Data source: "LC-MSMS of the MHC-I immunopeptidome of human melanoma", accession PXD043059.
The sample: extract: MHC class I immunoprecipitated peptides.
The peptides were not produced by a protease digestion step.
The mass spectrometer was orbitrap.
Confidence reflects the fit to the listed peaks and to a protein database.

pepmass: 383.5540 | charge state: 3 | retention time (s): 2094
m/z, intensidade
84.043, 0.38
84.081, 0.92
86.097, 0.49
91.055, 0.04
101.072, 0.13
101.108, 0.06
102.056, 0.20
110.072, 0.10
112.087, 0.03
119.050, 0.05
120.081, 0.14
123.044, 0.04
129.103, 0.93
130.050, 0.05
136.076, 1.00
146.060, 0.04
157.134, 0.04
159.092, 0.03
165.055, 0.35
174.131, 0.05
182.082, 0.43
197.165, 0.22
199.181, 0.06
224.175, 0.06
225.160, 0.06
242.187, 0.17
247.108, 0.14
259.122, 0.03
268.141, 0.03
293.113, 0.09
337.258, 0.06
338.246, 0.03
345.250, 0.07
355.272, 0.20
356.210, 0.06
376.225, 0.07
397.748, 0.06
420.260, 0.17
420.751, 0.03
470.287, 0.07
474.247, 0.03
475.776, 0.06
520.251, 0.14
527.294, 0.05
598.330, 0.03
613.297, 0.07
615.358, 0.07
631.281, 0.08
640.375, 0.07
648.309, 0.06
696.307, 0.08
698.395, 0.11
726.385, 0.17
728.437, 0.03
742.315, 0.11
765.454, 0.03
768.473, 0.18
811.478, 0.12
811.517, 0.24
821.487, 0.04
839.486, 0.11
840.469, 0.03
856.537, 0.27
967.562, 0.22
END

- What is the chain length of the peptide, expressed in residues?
  It has 9 residues.

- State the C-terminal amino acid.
  Y (tyrosine).

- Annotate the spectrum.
  136.08 is Y immonium, 84.08 is K-NH3 immonium, 86.10 is L/I immonium, 182.08 is y1, 967.56 is b8, 355.27 is b3, 102.06 is E immonium, 768.47 is b6, 242.19 is b2, 420.26 is b7++, 520.25 is y4-NH3, 101.07 is Q immonium, 293.11 is y2-NH3, 376.23 is b6-NH3++, 224.18 is b2-H2O, 475.78 is b8-NH3++, 648.31 is y5-NH3, 101.11 is a1, 337.26 is b3-H2O, 225.16 is b2-NH3, 527.29 is internal LEQR, 112.09 is R-NH3 immonium, 338.25 is b3-NH3

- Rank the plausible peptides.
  {"KLLEQRAQY": 0.99}

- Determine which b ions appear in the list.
  b2, b3, b6, b7 and b8.